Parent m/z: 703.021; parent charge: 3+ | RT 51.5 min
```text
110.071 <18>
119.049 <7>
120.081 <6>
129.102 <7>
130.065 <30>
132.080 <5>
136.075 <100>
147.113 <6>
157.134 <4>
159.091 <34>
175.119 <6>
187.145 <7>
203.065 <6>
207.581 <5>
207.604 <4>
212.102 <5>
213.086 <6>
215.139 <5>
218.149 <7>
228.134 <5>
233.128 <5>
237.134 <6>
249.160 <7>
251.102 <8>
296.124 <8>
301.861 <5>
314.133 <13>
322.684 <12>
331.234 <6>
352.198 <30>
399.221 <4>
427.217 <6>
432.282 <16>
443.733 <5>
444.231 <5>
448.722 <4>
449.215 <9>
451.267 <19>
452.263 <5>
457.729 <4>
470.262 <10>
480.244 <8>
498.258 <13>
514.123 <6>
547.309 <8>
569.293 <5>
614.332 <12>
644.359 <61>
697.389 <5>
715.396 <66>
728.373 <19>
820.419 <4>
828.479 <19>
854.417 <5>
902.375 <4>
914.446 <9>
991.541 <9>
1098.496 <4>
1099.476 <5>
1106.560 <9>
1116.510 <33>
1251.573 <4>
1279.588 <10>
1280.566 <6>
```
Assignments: y1 (147.113), y2 (218.149), y3 (331.234), y4 (432.282), y5 (547.309), y6 (644.359), y6^2 (322.684), y7 (715.396), y8 (828.479), y9 (991.541), y10 (1106.560), b2 (215.139), b3 (352.198), b4 (451.267), b5 (614.332), b6 (728.373), b7 (914.446), b7^2 (457.729), b9 (1116.510), b10 (1279.588), y1-H2O (129.102), y7-H2O (697.389), b7-H2O^2 (448.722), b7-NH3^2 (449.215), b9-H2O (1098.496), b9-NH3 (1099.476), a2 (187.145), a10 (1251.573), SD internal (203.065), PD internal (213.086), HV internal (237.134), PDT-H2O internal (296.124), PDT internal (314.133), PDTL internal (427.217), PDTLA internal (498.258), imm. H (110.071), imm. Y (136.075), imm. W (159.091)
Top candidate: TLHVYNWSDYIAPDTLAK (0.99)
Modifications: none; Share of listed intensity explained: 79%; Bond coverage: 16 of 17; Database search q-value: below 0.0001; Precursor neutral mass: 2106.041 Da

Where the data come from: The enzyme used for digestion was trypsin. Fragmentation by HCD; spectra measured on Q Exactive.